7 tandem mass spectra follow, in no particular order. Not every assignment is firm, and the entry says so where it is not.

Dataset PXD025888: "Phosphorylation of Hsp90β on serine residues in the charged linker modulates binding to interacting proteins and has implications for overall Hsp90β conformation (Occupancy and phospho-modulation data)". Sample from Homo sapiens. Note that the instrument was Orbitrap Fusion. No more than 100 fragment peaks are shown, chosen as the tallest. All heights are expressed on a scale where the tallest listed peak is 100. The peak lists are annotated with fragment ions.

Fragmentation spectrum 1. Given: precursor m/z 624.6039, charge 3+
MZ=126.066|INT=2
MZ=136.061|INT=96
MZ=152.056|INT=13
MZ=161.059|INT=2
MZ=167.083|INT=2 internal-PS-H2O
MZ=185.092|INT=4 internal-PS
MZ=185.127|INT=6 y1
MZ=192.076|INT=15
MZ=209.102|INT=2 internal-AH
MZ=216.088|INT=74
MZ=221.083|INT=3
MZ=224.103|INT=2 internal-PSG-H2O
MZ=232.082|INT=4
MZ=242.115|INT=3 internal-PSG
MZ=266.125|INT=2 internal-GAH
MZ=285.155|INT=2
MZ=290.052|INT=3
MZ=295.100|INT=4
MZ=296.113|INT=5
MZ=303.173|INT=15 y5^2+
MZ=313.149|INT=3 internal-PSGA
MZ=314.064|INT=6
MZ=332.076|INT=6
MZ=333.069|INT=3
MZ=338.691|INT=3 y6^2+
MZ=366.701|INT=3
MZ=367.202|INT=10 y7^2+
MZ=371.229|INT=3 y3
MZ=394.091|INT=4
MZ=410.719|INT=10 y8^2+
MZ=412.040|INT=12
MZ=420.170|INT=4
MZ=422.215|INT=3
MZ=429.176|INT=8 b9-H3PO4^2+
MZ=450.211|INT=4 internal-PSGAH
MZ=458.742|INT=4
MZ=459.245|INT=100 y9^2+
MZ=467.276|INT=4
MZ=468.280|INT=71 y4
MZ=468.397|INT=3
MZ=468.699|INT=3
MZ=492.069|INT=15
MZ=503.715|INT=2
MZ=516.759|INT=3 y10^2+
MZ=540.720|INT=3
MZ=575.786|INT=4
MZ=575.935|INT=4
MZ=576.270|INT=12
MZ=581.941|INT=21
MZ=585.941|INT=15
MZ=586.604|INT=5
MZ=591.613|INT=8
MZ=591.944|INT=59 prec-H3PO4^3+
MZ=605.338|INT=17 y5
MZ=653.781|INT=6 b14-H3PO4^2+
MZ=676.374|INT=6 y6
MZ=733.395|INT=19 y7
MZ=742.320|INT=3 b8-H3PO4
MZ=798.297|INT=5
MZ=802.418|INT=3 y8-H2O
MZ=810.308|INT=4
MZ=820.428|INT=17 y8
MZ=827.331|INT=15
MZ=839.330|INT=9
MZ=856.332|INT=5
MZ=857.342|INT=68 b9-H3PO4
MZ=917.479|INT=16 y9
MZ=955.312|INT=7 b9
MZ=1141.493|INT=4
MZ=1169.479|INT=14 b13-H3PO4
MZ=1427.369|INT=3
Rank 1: S(+79.97)SGR(+10.01)SGSMDPSGAHPSVR(+10.01)
Reliability: 0.45
Other candidates: SSGR(+10.01)SGS(+79.97)MDPSGAHPSVR(+10.01) [0.20]; SSGR(+10.01)S(+79.97)GSMDPSGAHPSVR(+10.01) [0.15]; SS(+79.97)GR(+10.01)SGSMDPSGAHPSVR(+10.01) [0.15]
The doubt is over which residue is modified.

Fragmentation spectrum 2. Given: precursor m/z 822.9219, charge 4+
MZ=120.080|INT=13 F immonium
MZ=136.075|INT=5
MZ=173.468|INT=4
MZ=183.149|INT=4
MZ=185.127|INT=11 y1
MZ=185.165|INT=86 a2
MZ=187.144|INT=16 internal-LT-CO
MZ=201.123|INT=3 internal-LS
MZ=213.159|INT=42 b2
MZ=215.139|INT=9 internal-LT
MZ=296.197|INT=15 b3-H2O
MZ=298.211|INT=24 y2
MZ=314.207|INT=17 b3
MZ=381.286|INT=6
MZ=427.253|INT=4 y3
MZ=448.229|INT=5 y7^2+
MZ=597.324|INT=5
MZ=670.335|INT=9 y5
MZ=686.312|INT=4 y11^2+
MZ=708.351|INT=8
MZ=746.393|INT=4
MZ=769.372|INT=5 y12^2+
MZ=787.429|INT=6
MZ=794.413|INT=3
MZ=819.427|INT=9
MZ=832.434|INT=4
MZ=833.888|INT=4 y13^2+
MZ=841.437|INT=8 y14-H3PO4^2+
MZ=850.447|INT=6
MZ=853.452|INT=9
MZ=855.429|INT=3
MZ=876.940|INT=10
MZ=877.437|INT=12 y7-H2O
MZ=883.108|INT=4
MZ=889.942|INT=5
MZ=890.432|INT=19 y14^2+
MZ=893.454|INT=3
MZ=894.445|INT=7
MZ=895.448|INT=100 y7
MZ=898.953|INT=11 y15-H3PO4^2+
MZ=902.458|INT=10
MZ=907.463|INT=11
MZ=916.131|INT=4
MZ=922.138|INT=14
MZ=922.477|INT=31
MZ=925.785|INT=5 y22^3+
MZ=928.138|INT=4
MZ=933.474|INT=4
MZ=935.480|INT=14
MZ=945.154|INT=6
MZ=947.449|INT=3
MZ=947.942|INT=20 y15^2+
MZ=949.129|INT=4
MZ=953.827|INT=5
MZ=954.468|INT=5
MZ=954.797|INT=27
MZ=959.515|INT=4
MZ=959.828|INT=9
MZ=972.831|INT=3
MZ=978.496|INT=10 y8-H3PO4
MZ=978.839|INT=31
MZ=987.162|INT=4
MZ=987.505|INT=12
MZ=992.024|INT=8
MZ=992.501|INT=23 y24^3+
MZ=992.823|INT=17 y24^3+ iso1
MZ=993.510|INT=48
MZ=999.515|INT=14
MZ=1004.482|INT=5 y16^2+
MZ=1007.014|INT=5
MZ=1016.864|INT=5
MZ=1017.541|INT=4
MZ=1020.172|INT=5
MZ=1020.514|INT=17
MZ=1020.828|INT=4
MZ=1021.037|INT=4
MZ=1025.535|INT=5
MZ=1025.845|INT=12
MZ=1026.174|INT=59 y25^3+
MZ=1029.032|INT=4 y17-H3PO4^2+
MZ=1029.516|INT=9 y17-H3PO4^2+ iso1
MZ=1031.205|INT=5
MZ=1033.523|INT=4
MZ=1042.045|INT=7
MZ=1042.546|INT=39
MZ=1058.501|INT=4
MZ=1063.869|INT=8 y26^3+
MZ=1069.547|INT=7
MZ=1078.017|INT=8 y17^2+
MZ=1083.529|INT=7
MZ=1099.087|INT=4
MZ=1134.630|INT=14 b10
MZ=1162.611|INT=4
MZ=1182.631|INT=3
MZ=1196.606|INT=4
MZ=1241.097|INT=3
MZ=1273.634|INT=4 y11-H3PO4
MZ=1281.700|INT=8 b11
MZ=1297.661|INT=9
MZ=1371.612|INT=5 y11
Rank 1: VLTLSER(+10.01)PLDFLDLER(+10.01)PPTT(+79.97)PQNEEIR(+10.01)
Reliability: 0.95
Other candidates: n/a

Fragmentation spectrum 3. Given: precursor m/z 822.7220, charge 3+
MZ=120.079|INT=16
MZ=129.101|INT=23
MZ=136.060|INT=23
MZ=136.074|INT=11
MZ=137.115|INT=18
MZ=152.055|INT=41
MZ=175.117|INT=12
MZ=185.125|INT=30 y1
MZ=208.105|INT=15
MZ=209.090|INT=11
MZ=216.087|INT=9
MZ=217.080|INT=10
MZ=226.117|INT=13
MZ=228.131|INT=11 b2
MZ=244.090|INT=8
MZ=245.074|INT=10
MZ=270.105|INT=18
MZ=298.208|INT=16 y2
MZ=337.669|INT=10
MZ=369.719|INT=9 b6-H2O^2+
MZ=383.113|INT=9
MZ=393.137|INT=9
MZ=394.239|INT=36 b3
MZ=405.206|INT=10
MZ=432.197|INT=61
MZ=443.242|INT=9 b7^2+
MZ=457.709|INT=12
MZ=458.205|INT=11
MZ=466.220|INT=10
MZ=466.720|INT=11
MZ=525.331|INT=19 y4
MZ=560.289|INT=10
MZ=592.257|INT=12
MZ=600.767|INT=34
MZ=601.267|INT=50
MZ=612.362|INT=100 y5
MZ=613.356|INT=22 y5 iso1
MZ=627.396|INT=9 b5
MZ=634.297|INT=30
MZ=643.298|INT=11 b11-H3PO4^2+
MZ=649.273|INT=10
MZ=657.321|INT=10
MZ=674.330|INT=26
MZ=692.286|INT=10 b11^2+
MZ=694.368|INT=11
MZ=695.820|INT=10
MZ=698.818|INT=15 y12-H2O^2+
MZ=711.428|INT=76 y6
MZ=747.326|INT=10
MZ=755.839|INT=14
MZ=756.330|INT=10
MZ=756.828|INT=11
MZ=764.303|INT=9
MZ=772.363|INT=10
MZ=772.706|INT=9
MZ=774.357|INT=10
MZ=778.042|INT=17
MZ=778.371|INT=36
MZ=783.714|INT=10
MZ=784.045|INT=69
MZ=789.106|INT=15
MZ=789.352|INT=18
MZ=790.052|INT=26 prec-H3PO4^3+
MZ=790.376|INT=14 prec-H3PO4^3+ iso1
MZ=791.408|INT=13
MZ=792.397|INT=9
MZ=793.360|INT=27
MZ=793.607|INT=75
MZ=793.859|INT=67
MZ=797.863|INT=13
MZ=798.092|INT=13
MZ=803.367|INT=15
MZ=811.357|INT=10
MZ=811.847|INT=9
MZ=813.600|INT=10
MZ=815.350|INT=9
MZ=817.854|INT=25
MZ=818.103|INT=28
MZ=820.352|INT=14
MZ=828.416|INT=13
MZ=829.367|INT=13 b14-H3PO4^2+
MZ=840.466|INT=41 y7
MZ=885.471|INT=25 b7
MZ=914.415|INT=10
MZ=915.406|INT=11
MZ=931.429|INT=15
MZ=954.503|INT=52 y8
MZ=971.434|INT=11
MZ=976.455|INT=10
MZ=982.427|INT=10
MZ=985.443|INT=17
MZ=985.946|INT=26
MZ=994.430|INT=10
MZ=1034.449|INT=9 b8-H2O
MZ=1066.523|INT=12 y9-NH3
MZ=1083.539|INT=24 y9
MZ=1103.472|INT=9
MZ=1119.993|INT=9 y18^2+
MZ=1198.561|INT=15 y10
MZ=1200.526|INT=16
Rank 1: VQR(+10.01)PK(+8.01)EES(+79.97)SEDENEVSNILR(+10.01)
Reliability: 0.55
Other candidates: VQR(+10.01)PK(+8.01)EESS(+79.97)EDENEVSNILR(+10.01) [0.45]
The doubt is over which residue is modified.

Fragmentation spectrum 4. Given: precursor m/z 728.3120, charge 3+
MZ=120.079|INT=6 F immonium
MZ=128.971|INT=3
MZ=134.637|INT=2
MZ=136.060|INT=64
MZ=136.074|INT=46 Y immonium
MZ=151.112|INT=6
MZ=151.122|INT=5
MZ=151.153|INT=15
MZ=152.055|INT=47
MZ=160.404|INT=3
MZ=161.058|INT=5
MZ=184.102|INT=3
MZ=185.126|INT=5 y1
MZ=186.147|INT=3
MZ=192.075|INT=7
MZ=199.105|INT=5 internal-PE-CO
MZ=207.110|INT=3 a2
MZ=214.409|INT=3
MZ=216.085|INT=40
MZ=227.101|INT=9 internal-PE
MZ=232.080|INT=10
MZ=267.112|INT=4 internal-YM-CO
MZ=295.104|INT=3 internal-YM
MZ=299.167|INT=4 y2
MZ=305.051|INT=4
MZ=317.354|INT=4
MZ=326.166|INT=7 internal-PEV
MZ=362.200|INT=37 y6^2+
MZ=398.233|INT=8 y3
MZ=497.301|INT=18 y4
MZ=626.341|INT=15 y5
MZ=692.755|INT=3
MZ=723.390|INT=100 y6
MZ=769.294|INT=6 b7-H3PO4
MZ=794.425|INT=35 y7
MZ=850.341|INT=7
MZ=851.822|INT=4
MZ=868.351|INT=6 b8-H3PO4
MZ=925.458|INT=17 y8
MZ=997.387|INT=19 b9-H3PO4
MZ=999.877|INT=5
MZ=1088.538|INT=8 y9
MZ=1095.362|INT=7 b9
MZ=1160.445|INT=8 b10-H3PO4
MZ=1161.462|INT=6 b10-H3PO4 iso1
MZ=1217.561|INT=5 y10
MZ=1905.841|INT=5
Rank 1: AYS(+79.97)FC(+57.02)GTVEYMAPEVVNR(+10.01)
Reliability: 0.75
Other candidates: AYSFC(+57.02)GT(+79.97)VEYMAPEVVNR(+10.01) [0.20]
The doubt is over which residue is modified.

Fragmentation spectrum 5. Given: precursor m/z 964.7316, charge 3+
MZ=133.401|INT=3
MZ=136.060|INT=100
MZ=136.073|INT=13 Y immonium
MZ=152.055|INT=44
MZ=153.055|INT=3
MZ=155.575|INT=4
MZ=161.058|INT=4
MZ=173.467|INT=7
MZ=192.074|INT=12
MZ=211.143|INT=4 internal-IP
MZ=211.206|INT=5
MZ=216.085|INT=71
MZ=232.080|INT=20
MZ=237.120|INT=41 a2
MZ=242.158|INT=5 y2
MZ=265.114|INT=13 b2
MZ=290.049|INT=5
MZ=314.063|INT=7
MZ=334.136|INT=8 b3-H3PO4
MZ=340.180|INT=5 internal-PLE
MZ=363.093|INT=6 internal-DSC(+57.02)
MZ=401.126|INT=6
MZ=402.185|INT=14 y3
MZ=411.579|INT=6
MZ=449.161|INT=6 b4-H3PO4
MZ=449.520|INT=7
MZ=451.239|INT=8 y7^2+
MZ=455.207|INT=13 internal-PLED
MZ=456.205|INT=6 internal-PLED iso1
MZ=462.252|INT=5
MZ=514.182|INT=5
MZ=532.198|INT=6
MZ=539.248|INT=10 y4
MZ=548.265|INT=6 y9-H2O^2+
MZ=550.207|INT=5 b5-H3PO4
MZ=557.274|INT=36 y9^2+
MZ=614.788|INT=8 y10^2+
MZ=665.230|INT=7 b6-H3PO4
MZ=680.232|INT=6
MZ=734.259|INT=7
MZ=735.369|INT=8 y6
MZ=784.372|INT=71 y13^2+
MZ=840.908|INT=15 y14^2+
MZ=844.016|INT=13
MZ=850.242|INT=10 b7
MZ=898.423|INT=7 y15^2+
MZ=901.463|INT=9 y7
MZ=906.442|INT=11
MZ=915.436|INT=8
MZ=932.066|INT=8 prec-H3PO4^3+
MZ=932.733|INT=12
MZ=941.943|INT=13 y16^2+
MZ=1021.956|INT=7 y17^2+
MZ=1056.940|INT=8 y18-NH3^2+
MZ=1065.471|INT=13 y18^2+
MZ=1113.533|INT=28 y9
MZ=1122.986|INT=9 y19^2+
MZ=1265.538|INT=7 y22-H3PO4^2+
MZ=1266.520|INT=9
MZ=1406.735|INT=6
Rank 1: TYS(+79.97)DTDSC(+57.02)SDIPLEDPDR(+10.01)PVHC(+57.02)SK(+8.01)
Reliability: 0.85
Other candidates: TYSDT(+79.97)DSC(+57.02)SDIPLEDPDR(+10.01)PVHC(+57.02)SK(+8.01) [0.10]
The doubt is over which residue is modified.

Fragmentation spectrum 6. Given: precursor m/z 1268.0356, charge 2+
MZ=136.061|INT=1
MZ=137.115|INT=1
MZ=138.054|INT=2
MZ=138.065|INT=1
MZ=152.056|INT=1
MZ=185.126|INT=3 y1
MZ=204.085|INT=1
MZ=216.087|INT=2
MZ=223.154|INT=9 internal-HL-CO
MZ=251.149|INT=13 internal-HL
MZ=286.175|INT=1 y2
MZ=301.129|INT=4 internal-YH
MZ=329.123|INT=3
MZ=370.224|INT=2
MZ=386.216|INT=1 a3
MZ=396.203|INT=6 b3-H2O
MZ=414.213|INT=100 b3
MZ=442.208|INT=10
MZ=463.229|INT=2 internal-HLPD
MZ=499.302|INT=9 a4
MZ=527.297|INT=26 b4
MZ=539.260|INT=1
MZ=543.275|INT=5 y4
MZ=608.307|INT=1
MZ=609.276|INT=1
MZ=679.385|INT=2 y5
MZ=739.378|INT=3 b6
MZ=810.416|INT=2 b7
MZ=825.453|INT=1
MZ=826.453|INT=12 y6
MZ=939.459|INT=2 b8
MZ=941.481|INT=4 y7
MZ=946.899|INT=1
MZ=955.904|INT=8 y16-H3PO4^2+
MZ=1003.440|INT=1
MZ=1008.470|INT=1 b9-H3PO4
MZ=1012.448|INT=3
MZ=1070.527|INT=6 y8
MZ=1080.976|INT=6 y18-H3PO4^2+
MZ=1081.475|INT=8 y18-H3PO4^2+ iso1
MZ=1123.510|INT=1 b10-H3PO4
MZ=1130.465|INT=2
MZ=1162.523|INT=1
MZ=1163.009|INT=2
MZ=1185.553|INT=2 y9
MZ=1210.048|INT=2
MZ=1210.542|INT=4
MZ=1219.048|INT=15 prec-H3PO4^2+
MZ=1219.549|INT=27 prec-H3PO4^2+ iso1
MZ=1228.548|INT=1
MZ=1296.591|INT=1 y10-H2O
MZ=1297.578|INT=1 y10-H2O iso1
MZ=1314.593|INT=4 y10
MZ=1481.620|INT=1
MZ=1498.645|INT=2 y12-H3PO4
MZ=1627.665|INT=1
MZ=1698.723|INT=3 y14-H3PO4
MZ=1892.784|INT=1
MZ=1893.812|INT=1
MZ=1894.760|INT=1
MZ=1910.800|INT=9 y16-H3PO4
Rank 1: IYHLPDAES(+79.97)DEDEDFK(+8.01)EQTR(+10.01)
Reliability: 0.99
Other candidates: n/a

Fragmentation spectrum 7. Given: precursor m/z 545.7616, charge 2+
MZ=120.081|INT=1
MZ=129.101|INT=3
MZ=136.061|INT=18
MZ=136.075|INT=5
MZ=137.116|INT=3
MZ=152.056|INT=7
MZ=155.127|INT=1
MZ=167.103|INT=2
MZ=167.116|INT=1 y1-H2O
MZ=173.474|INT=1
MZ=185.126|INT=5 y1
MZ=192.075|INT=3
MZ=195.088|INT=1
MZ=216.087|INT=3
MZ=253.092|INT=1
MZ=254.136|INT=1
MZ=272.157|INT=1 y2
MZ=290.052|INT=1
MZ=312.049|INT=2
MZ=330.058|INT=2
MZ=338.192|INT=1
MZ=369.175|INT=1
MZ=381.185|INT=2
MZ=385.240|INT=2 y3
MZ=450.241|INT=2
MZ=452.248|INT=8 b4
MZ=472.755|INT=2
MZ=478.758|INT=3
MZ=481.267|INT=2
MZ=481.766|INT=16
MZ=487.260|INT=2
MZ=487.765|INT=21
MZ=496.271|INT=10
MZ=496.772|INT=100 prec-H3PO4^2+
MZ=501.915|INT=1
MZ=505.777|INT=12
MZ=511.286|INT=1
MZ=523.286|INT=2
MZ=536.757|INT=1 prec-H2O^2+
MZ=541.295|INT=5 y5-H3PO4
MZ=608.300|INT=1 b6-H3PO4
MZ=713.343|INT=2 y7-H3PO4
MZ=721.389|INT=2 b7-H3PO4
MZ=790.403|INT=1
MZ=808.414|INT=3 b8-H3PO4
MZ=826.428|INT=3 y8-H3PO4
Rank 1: R(+10.01)LGDSS(+79.97)LSR(+10.01)
Reliability: 0.50
Other candidates: R(+10.01)LGDS(+79.97)SLSR(+10.01) [0.45]
The doubt is over which residue is modified.